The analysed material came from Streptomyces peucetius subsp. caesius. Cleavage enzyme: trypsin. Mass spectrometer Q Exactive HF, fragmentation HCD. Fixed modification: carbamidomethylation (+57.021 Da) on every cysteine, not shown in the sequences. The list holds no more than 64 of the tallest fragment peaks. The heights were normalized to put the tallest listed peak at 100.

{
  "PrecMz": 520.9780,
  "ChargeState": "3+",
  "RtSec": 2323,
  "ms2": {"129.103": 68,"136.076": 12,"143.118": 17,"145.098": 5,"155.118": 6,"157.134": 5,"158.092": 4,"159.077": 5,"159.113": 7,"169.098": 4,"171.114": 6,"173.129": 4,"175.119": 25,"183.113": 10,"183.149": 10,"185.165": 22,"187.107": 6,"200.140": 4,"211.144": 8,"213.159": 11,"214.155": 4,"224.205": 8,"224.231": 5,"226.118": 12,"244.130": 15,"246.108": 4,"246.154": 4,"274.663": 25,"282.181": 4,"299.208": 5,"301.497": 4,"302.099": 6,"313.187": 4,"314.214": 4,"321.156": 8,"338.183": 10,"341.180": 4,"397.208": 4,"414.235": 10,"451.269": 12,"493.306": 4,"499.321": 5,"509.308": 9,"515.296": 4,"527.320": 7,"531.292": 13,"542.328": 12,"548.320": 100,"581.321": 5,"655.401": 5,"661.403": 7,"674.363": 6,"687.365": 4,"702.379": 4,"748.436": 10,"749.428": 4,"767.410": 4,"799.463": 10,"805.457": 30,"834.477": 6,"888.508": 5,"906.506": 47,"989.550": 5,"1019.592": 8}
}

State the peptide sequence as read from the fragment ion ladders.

The 3+ precursor ion, m/z 520.9780, has neutral mass 1559.912 Da.

y ions in order from the C-terminus, measured from water plus a proton (19.018):
y1 175.119: +156.101 = R
y2 338.183: +163.064 = Y
y3 451.269: +113.086 = L/I
y4 548.320: +97.051 = P
y5 661.403: +113.083 = L/I
y6 748.436: +87.033 = S
y7 805.457: +57.021 = G
y8 906.506: +101.049 = T
y9 1019.592: +113.086 = L/I
From the last y ion to the intact peptide (MH+): 541.33 = an unread stretch

b series, read from the N-terminus, starting from a proton (1.007):
b2 200.140: +199.133 = a mass that would fit A + K
b3 299.208: +99.068 = V
b4 414.235: +115.027 = D
b5 542.328: +128.093 = K

That gives <gap 199.133>VDKLTGSLPLYR; these steps do not settle the rest. Leu and Ile weigh the same, so both are written L.

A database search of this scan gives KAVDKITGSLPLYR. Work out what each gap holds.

KA accounts for the 199.133 gap (calc. 199.132).
Peptide mass: 1559.904 Da (calculated).

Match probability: 99%
Fragment annotation:
| m/z | ion |
|---|---|
| 136.076 | immonium Y |
| 143.118 | int. AV-CO |
| 158.092 | y1-NH3 |
| 159.077 | int. TG |
| 171.114 | int. AV |
| 175.119 | y1 |
| 183.113 | b2-NH3 |
| 183.149 | int. LP-CO |
| 200.140 | b2 |
| 211.144 | int. LP |
| 244.130 | int. DK |
| 246.108 | int. TGS |
| 274.663 | y4^2+ |
| 282.181 | b3-NH3 |
| 299.208 | b3 |
| 321.156 | y2-NH3 |
| 338.183 | y2 |
| 397.208 | b4-NH3 |
| 414.235 | b4 |
| 451.269 | y3 |
| 515.296 | prec-NH3^3+ |
| 531.292 | y4-NH3 |
| 542.328 | b5 |
| 548.320 | y4 |
| 661.403 | y5 |
| 748.436 | y6 |
| 805.457 | y7 |
| 906.506 | y8 |
| 1019.592 | y9 |